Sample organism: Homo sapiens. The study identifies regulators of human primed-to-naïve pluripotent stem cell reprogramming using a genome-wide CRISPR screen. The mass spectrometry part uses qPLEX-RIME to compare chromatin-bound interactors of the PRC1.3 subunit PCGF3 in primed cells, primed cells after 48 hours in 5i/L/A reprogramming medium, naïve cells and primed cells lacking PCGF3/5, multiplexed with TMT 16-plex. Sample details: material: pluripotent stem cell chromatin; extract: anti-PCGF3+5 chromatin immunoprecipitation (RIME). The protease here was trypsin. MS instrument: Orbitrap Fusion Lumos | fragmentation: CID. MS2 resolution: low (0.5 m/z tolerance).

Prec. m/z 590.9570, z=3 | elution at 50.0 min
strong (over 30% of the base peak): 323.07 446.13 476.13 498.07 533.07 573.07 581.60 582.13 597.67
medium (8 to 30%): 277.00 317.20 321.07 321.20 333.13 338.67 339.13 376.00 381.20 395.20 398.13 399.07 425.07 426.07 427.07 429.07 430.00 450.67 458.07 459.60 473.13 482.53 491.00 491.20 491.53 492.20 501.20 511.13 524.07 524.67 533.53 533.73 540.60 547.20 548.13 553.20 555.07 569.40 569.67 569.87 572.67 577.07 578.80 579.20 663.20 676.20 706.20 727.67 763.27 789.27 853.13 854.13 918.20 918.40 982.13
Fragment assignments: 338.67 (b2++), 395.20 (b3++), 427.07 (y7++), 429.07 (y4-NH3), 446.13 (y4), 459.60 (b4++), 491.53 (y8++), 533.07 (b5++), 548.13 (y9++), 577.07 (y5), 597.67 (b6++), 663.20 (b7++), 676.20 (b2), 706.20 (y6), 727.67 (b8++), 763.27 (b9++), 789.27 (b3), 853.13 (y7), 854.13 (y7 13C), 918.40 (b4), 982.13 (y8)
Call: (+304.21)-EK(+114.03)LEM(+15.99)EMEAAR
Estimated confidence: high
Chemical formula: C67[13C]7H124N16[15N]2O27S2 | Matched intensity: 34% | Bond coverage: 8 of 10 | Protein: Non-POU domain-containing octamer-binding protein (NONO, Q15233) | Taxon: Homo sapiens | Precursor neutral mass: 1769.849 Da | Residues whose order the peaks leave open: E1-K2, A10-R11